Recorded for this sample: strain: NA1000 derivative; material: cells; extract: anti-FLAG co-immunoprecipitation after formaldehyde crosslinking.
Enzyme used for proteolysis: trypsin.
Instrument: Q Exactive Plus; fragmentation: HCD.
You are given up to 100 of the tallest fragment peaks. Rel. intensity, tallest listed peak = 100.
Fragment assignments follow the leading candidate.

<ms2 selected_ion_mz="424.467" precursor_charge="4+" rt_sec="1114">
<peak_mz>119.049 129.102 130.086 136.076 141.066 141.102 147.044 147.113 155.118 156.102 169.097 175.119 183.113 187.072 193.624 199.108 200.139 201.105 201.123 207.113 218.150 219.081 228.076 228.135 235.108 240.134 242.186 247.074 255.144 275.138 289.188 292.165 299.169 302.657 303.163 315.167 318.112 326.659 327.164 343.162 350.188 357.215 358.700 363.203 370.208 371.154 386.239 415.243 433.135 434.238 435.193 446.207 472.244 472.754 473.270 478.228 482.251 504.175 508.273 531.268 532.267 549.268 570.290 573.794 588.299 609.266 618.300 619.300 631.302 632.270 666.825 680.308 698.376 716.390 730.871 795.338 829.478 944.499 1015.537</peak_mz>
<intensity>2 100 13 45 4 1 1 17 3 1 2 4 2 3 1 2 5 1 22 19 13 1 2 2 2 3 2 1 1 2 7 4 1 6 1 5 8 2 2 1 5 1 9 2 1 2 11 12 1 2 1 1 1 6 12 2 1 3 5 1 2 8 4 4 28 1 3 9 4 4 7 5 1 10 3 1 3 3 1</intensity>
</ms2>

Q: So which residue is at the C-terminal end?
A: Lysine [K].

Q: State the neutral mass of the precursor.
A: With 1.00728 as the proton mass, (m/z − 1.00728) × 4 = 1693.839 Da.

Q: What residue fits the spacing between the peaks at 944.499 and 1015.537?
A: The step is 71.038; alanine (A) has residue mass 71.037 and matches it.

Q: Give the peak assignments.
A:
* 129.10 = y1-H2O+
* 130.09 = y1-NH3+
* 136.08 = imm Y
* 141.10 = PA-CO internal
* 147.11 = y1+
* 169.10 = PA internal
* 187.07 = AD internal
* 193.62 = y4++
* 200.14 = y2-H2O+
* 201.12 = y2-NH3+
* 207.11 = a2+
* 218.15 = y2+
* 219.08 = DM-CO internal
* 228.14 = y5-H2O++
* 235.11 = b2+
* 240.13 = PAA internal
* 242.19 = LK internal
* 247.07 = DM internal
* 275.14 = b5++
* 289.19 = y3+
* 292.17 = YK internal
* 315.17 = KAD internal
* 318.11 = ADM internal
* 327.16 = SPAA internal
* 350.19 = y7-NH3++
* 357.22 = DLK internal
* 358.70 = y7++
* 363.20 = b3+
* 371.15 = DSPA internal
* 386.24 = y4+
* 415.24 = y8++
* 433.14 = DMAD internal
* 434.24 = b4+
* 446.21 = KADM internal
* 472.75 = y9++
* 473.27 = y5+
* 478.23 = YKAD internal
* 508.27 = y10++
* 549.27 = b5+
* 570.29 = y6-H2O+
* 573.79 = y11++
* 588.30 = y6+
* 631.30 = y12++
* 666.83 = y13++
* 680.31 = b6+
* 698.38 = y7-H2O+
* 716.39 = y7+
* 730.87 = y14++
* 829.48 = y8+
* 944.50 = y9+
* 1015.54 = y10+

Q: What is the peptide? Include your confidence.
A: AYKADMADLKDSPAAK (prob. 99%)